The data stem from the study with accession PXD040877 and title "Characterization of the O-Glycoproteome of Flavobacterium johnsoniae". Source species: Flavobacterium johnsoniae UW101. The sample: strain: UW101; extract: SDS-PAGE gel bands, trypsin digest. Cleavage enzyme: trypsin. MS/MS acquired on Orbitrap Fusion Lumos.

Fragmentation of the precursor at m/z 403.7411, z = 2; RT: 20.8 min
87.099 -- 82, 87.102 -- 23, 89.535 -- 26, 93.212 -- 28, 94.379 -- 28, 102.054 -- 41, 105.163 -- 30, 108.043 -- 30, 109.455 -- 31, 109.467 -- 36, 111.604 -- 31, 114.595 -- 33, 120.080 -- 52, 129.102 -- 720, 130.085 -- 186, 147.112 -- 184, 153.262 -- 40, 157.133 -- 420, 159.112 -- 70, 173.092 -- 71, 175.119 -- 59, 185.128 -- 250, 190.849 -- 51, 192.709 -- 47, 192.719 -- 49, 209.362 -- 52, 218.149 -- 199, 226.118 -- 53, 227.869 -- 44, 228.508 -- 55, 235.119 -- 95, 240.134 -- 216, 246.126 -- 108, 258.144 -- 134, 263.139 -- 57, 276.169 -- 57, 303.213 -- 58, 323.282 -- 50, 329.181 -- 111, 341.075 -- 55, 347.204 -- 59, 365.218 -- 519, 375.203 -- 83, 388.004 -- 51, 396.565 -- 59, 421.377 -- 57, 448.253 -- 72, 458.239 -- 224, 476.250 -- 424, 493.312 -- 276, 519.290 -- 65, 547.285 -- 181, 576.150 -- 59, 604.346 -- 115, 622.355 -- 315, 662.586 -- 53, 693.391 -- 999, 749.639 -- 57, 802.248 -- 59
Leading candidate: IAEKFAK (secure)
Modifications: none | Monoisotopic mass: 805.4698 Da | Mass error: -2.7 ppm | Explained intensity: 68% | Bonds covered: 6 of 6 | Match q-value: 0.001 | Neutral mass: 805.468 Da | Residues whose order the peaks leave open: none
Peak annotations:
87.099 -- 82 ?, 87.102 -- 23 ?, 89.535 -- 26 ?, 93.212 -- 28 ?, 94.379 -- 28 ?, 102.054 -- 41 immonium E, 105.163 -- 30 ?, 108.043 -- 30 ?, 109.455 -- 31 ?, 109.467 -- 36 ?, 111.604 -- 31 ?, 114.595 -- 33 ?, 120.080 -- 52 immonium F, 129.102 -- 720 y1-H2O+, 130.085 -- 186 y1-NH3+, 147.112 -- 184 y1+, 153.262 -- 40 ?, 157.133 -- 420 a2+, 159.112 -- 70 ?, 173.092 -- 71 ?, 175.119 -- 59 ?, 185.128 -- 250 b2+, 190.849 -- 51 ?, 192.709 -- 47 ?, 192.719 -- 49 ?, 209.362 -- 52 ?, 218.149 -- 199 y2+, 226.118 -- 53 ?, 227.869 -- 44 ?, 228.508 -- 55 ?, 235.119 -- 95 ?, 240.134 -- 216 EK-H2O internal, 246.126 -- 108 ?, 258.144 -- 134 EK internal, 263.139 -- 57 ?, 276.169 -- 57 KF internal, 303.213 -- 58 ?, 323.282 -- 50 ?, 329.181 -- 111 AEK internal, 341.075 -- 55 ?, 347.204 -- 59 ?, 365.218 -- 519 y3+, 375.203 -- 83 ?, 388.004 -- 51 ?, 396.565 -- 59 ?, 421.377 -- 57 ?, 448.253 -- 72 ?, 458.239 -- 224 ?, 476.250 -- 424 AEKF internal, 493.312 -- 276 y4+, 519.290 -- 65 ?, 547.285 -- 181 ?, 576.150 -- 59 ?, 604.346 -- 115 y5-H2O+, 622.355 -- 315 y5+, 662.586 -- 53 ?, 693.391 -- 999 y6+, 749.639 -- 57 ?, 802.248 -- 59 ?